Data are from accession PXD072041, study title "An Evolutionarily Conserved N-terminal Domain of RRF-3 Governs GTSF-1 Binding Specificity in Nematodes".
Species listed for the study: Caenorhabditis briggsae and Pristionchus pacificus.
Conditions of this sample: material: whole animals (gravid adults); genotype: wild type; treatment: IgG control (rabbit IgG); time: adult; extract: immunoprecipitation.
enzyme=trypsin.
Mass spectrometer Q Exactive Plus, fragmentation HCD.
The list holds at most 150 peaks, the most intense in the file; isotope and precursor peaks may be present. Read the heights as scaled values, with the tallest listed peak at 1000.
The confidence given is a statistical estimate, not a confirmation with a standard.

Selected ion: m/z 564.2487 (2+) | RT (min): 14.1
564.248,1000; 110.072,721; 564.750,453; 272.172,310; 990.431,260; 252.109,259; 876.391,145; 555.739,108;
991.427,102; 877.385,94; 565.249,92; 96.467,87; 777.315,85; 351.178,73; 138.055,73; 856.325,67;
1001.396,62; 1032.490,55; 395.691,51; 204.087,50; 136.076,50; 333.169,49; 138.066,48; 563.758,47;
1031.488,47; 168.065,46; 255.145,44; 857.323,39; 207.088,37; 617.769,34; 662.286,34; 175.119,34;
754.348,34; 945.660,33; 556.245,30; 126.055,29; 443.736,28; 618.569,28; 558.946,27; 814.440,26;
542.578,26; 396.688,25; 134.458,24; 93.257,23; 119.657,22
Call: HNVDC(cam)TEPR, almost certain
Elemental formula: C44H70N16O17S | Error: +0.3 ppm | Protein: Lysine--tRNA ligase (WBGene00106999, A0A2A6B4U5) | Organism: Pristionchus pacificus | Observed mass: 1126.483 Da | Order not shown by the fragments: D4-E7
Ion assignments:
y_1: 175.119
y_2: 272.172
y_6: 777.315
y_7: 876.391
y_8: 990.431
b_2: 252.109
b_3: 351.178
b_7: 856.325
y_2-NH3: 255.145
b_3-H2O: 333.169
precursor-NH3^2: 555.739
precursor^2: 564.248
H immonium: 110.072
precursor-NH3^2 iso1: 556.245
precursor^2 iso1: 564.750
precursor^2 iso2: 565.249
b_7 iso1: 857.323
y_8 iso1: 991.427